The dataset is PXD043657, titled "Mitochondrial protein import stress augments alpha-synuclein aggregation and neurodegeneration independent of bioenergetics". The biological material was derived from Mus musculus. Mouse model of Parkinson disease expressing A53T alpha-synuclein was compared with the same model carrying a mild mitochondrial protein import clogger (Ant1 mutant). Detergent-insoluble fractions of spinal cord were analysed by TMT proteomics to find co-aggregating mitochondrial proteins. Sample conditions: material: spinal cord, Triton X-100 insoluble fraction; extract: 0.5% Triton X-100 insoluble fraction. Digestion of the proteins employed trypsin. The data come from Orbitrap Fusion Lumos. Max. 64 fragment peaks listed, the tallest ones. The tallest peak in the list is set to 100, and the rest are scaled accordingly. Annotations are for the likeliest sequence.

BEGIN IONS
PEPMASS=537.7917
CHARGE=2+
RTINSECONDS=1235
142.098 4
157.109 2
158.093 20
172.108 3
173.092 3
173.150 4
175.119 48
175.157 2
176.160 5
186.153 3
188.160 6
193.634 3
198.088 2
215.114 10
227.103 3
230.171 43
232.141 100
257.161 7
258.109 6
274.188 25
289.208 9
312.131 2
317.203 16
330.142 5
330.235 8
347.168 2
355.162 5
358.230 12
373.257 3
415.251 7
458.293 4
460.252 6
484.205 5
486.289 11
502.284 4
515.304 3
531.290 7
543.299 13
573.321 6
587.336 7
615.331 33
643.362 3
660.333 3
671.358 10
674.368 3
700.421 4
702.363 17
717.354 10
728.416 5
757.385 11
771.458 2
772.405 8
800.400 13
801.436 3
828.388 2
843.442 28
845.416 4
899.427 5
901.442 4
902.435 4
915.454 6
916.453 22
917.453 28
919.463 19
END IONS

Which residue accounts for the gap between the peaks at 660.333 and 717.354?
Observed difference: 57.021. Matching residue: glycine (G). Residue mass: 57.021.

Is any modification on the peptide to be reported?
Yes. What should be reported: a TMT 6/10/11-plex tag on the N-terminus.

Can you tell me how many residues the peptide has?
Its length is 8 residues.

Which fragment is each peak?
157.109  y1-H2O
158.093  y1-NH3
175.119  y1
215.114  y2-NH3
230.171  cleaved tag
232.141  y2
258.109  internal GAE
330.142  y3-NH3
330.235  a1
347.168  y3
358.230  b1
415.251  b2
458.293  a3
460.252  y4
486.289  b3
587.336  a4
615.331  b4
660.333  y6
700.421  a5
717.354  y7
728.416  b5
843.442  b6

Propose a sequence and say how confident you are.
{"[TMT6plex]-QGAEIDGR": "99%"}
Probable second peptide in the scan: [TMT6plex]-SPEQEVR (2+), giving y2 274.188, y4 531.290, b3 543.299, b4 671.358, y6 757.385, b5 800.400